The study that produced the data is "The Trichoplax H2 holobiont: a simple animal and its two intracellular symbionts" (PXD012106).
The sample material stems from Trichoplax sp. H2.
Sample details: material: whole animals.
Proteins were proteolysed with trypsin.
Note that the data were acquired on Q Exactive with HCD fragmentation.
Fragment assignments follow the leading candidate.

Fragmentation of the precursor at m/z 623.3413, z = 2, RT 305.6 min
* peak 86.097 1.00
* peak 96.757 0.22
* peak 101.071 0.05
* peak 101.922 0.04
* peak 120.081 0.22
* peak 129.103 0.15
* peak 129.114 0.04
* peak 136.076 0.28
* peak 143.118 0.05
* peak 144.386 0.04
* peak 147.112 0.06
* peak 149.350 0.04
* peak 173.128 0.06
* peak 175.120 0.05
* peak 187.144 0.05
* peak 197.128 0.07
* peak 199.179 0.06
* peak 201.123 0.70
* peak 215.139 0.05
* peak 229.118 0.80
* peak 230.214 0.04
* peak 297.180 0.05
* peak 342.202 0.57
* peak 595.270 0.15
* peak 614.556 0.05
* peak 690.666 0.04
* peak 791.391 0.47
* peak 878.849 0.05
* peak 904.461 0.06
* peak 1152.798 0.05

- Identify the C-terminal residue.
  Lysine, written K.

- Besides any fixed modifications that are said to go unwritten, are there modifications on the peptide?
  Yes, it bears deamidation on N9.

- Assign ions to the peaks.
  86.10 imm. L/I
120.08 imm. F
129.10 y1-18
147.11 y1
197.13 internal PV
201.12 a2
229.12 b2
342.20 b3
595.27 y5
791.39 y7

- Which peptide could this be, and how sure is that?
  DLLIPVFEN[Deamidated]GK
Estimated confidence: 85%
Other contenders: none in contention

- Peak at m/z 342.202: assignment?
  m/z 342.202 is assigned as b3, that is, the first 3 residues (DLL), charge 1+.